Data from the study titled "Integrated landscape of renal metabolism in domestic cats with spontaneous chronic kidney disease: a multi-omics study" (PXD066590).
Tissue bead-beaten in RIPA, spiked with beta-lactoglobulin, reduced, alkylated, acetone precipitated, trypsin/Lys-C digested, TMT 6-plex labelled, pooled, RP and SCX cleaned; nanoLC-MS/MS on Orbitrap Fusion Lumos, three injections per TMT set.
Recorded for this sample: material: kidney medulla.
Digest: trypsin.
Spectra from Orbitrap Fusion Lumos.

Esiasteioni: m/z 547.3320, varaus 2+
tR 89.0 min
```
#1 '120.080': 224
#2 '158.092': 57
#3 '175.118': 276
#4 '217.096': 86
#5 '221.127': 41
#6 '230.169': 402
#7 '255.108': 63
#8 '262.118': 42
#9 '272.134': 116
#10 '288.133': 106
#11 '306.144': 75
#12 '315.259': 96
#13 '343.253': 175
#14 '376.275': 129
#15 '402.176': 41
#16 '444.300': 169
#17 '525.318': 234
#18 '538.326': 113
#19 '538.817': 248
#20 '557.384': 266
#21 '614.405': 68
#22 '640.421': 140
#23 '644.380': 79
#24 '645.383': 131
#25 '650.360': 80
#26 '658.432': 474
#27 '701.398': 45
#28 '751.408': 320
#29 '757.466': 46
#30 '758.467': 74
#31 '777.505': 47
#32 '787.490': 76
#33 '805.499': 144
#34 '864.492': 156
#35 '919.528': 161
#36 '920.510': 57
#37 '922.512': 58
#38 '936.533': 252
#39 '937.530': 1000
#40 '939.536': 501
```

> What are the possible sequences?
[+229.1629]-LTLTFNR [99%]

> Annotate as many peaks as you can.
y1+	175.118
y5+	650.360
y6+	751.408
b1+	343.253
b2+	444.300
b3+	557.384
b4+	658.432
b5+	805.499
y1-NH3+	158.092
y2-NH3+	272.134
b4-H2O+	640.421
b5-H2O+	787.490
a1+	315.259
a5+	777.505
precursor-H2O++	538.326
precursor-NH3++	538.817
internal-FN	262.118
Imm-F	120.080
whole tag	230.169

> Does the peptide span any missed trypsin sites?
Zero.